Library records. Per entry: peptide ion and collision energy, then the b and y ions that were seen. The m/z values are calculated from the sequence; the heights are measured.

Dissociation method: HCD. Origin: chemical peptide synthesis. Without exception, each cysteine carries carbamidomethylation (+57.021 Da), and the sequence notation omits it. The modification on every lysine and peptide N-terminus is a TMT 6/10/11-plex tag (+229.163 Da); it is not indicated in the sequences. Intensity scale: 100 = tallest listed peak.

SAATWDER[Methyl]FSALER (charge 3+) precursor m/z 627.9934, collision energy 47
• 175.119 | 100% "y1"
• 304.162 | 9% "y2"
• 317.202 | 30% "b1"
• 388.239 | 40% "b2"
• 417.246 | 7% "y3"
• 446.754 | 10% "y7²⁺"
• 459.276 | 48% "b3"
• 488.283 | 12% "y4"
• 511.275 | 26% "y8²⁺"
• 560.324 | 31% "b4"
• 575.315 | 29% "y5"
• 580.799 | 2% "b8²⁺"
• 697.849 | 5% "b10²⁺"
• 722.383 | 28% "y6"
• 733.367 | 3% "b11²⁺"
• 746.403 | 3% "b5"
• 861.430 | 19% "b6"
• 990.473 | 4% "b7"

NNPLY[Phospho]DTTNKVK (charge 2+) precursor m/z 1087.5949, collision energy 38
• 344.213 | 53% "b1"
• 376.276 | 48% "y1"
• 458.256 | 100% "b2"
• 475.344 | 17% "y2"
• 555.309 | 14% "b3"
• 574.874 | 9% "y6²⁺"
• 632.387 | 3% "y7²⁺"
• 668.393 | 22% "b4"
• 753.902 | 2% "y8²⁺"
• 810.444 | 8% "y9²⁺"
• 832.602 | 12% "y3"
• 850.426 | 9% "b10²⁺"
• 858.971 | 13% "y10²⁺"
• 899.961 | 5% "b11²⁺"
• 911.423 | 9% "b5"
• 915.992 | 4% "y11²⁺"
• 1026.449 | 17% "b6"
• 1148.740 | 26% "y6"
• 1263.767 | 9% "y7"
• 1342.588 | 3% "b9"
• 1506.797 | 2% "y8"
• 1619.881 | 2% "y9"
• 1716.934 | 4% "y10"

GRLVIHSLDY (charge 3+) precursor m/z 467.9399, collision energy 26
• 182.081 | 21% "y1"
• 222.150 | 1% "b2²⁺"
• 297.108 | 21% "y2"
• 384.768 | 5% "b5²⁺"
• 453.298 | 39% "b6²⁺"
• 496.814 | 68% "b7²⁺"
• 553.356 | 34% "b8²⁺"
• 610.869 | 100% "b9²⁺"
• 768.529 | 3% "b5"

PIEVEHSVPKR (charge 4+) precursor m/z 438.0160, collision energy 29
• 175.119 | 17% "y1"
• 315.218 | 7% "y3²⁺"
• 318.201 | 45% "y6³⁺"
• 327.223 | 1% "b1"
• 361.215 | 10% "y7³⁺"
• 364.753 | 9% "y4²⁺"
• 394.238 | 19% "y8³⁺"
• 408.269 | 72% "y5²⁺"
• 440.307 | 30% "b2"
• 467.763 | 13% "b6²⁺"
• 476.798 | 100% "y6²⁺"
• 511.279 | 5% "b7²⁺"
• 525.648 | 12% "b10³⁺"
• 541.319 | 59% "y7²⁺"
• 569.350 | 57% "b3"
• 590.854 | 23% "y8²⁺"
• 655.375 | 7% "y9²⁺"
• 668.418 | 19% "b4"
• 711.917 | 2% "y10²⁺"
• 797.461 | 14% "b5"

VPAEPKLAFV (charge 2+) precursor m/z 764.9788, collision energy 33
• 265.155 | 1% "y2"
• 329.239 | 100% "b1"
• 426.291 | 1% "b2"
• 497.328 | 2% "b3"
• 540.845 | 6% "b6²⁺"
• 597.387 | 10% "b7²⁺"
• 600.863 | 10% "y9²⁺"
• 626.371 | 11% "b4"
• 632.905 | 18% "b8²⁺"
• 706.439 | 14% "b9²⁺"
• 903.586 | 20% "y6"
• 1032.629 | 3% "y7"
• 1103.666 | 2% "y8"
• 1200.719 | 54% "y9"

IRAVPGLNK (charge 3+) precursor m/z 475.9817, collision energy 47
• 250.181 | 100% "b2²⁺"
• 285.700 | 18% "b3²⁺"
• 335.234 | 5% "b4²⁺"
• 343.254 | 34% "b1"
• 376.276 | 45% "y1"
• 379.242 | 3% "y5²⁺"
• 383.760 | 5% "b5²⁺"
• 412.271 | 16% "b6²⁺"
• 468.813 | 2% "b7²⁺"
• 490.319 | 57% "y2"
• 499.355 | 20% "b2"
• 525.835 | 3% "b8²⁺"
• 570.393 | 14% "b3"
• 603.403 | 12% "y3"
• 660.424 | 32% "y4"
• 669.461 | 9% "b4"
• 757.477 | 26% "y5"
• 766.514 | 3% "b5"
• 823.535 | 16% "b6"
• 936.619 | 3% "b7"
• 1050.662 | 3% "b8"

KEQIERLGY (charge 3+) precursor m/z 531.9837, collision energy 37
• 182.081 | 58% "y1"
• 239.103 | 45% "y2"
• 294.218 | 22% "b1²⁺"
• 352.187 | 8% "y3"
• 358.739 | 55% "b2²⁺"
• 422.768 | 100% "b3²⁺"
• 479.310 | 67% "b4²⁺"
• 508.288 | 52% "y4"
• 543.832 | 100% "b5²⁺"
• 750.414 | 38% "y6"
• 878.473 | 48% "y7"
• 1007.516 | 50% "y8"
• 1086.656 | 10% "b5"